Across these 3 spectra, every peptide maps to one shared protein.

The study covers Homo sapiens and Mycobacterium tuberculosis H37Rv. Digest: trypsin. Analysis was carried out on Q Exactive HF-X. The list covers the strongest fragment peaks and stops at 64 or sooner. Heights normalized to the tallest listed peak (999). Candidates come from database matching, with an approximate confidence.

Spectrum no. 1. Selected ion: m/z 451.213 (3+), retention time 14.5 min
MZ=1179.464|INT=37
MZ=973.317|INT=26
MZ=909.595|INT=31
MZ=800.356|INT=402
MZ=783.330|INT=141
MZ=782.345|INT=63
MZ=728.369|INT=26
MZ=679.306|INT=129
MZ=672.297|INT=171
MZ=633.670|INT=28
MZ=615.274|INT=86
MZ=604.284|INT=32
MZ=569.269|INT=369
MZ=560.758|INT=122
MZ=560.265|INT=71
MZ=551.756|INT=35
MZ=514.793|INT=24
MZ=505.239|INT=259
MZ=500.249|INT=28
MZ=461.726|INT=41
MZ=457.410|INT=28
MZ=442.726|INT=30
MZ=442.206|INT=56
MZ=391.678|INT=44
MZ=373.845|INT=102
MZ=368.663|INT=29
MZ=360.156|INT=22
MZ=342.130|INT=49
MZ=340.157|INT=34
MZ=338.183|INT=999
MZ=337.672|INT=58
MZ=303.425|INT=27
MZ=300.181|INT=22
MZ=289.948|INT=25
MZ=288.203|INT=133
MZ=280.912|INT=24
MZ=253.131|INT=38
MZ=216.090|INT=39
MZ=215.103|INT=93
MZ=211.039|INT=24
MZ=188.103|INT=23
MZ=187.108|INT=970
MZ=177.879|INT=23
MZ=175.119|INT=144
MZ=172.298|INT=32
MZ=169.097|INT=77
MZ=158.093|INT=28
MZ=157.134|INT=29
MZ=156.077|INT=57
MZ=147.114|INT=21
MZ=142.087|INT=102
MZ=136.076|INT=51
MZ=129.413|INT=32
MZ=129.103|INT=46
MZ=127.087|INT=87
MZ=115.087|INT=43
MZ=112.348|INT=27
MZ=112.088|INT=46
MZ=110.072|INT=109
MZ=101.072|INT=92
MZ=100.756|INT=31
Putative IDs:
- DVQSSRPEDYR (99%)
Peak annotations:
* 101.072 = immonium Q
* 112.088 = immonium R-NH3
* 136.076 = immonium Y
* 158.093 = y1-NH3
* 175.119 = y1
* 187.108 = a2
* 215.103 = b2
* 338.183 = y2
* 340.157 = y5++
* 342.130 = int PED
* 461.726 = y7++
* 505.239 = y8++
* 560.265 = y9-H2O++
* 560.758 = y9-NH3++
* 569.269 = y9++
* 679.306 = y5

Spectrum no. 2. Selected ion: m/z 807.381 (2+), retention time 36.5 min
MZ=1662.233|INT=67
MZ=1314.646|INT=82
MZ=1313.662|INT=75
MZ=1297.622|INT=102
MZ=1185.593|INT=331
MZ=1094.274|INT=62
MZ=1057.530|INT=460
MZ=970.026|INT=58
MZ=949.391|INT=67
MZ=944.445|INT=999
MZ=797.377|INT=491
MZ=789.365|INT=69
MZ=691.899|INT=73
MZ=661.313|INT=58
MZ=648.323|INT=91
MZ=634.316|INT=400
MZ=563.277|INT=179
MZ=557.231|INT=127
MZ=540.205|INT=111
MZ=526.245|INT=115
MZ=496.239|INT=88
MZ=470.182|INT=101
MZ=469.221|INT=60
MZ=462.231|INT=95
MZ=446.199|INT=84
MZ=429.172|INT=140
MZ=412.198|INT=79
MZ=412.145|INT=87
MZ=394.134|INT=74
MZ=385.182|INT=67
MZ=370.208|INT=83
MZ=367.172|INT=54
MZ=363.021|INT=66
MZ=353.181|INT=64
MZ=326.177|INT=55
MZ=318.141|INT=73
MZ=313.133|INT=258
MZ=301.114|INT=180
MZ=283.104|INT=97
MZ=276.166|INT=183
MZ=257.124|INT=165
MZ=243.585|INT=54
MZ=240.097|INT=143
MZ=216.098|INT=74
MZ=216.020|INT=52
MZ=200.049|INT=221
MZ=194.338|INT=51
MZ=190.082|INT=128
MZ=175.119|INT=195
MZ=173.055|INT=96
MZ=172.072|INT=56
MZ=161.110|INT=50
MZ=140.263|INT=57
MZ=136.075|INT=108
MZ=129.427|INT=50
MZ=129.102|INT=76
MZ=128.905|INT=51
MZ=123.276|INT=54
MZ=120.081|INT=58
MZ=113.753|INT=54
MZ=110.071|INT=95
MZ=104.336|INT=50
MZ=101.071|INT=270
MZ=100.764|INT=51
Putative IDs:
- DGQQQIFYATGETR (99%)
Peak annotations:
* 101.071 = immonium Q
* 120.081 = immonium F
* 136.075 = immonium Y
* 173.055 = b2
* 175.119 = y1
* 257.124 = int QQ
* 276.166 = y2
* 283.104 = b3-H2O
* 301.114 = b3
* 370.208 = int QQI
* 385.182 = int QQQ
* 412.145 = b4-NH3
* 429.172 = b4
* 462.231 = y4
* 540.205 = b5-NH3
* 557.231 = b5
* 563.277 = y5
* 634.316 = y6
* 648.323 = y11-H2O++
* 797.377 = y7
* 944.445 = y8
* 1057.530 = y9
* 1185.593 = y10

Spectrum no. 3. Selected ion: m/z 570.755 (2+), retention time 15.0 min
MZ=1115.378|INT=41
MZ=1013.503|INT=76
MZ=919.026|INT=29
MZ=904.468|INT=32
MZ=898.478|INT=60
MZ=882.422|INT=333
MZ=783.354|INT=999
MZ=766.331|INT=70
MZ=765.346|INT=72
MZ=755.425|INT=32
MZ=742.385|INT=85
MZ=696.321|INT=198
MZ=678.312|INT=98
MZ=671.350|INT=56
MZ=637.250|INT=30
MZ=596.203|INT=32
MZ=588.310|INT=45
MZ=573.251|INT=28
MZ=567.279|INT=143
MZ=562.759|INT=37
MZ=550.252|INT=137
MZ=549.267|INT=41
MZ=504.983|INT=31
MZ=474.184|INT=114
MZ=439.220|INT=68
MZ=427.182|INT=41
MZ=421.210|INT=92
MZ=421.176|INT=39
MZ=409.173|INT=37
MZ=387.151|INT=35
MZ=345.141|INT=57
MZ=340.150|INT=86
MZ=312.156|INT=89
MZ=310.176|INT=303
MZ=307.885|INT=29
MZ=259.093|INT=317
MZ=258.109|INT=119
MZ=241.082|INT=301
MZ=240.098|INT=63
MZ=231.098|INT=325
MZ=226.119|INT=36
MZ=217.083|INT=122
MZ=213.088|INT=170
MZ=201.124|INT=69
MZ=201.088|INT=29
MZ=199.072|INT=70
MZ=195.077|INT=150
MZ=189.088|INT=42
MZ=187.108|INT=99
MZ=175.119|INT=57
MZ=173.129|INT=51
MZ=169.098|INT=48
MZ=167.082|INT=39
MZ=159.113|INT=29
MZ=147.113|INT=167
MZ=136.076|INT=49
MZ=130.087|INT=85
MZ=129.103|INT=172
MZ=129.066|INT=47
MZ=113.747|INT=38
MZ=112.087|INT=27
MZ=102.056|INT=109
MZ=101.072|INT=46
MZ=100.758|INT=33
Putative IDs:
- EEVSEQEYK (99%)
Peak annotations:
* 101.072 = immonium Q
* 102.056 = a1
* 129.103 = y1-H2O
* 130.087 = y1-NH3
* 136.076 = immonium Y
* 147.113 = y1
* 159.113 = int VS-CO
* 169.098 = int VS-H2O
* 187.108 = int VS
* 189.088 = int SE-CO
* 199.072 = int SE-H2O
* 217.083 = int SE
* 231.098 = a2
* 240.098 = int EQ-H2O
* 241.082 = b2-H2O
* 258.109 = int EQ
* 259.093 = b2
* 310.176 = y2
* 340.150 = b3-H2O
* 345.141 = int SEQ
* 387.151 = int EQE
* 421.176 = int QEY
* 421.210 = y3-H2O
* 427.182 = b4-H2O
* 439.220 = y3
* 474.184 = int SEQE
* 549.267 = y4-H2O
* 550.252 = y4-NH3
* 567.279 = y4
* 678.312 = y5-H2O
* 696.321 = y5
* 765.346 = y6-H2O
* 766.331 = y6-NH3
* 783.354 = y6
* 882.422 = y7

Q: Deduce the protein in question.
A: Chaperone protein HtpG (htpG, P9WMJ7, Mycobacterium tuberculosis).

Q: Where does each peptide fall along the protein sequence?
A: EEVSEQEYK (256-264), DVQSSRPEDYR (379-389), DGQQQIFYATGETR (440-453).

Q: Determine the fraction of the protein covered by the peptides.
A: The covered part amounts to 34 of 647 residues (5%).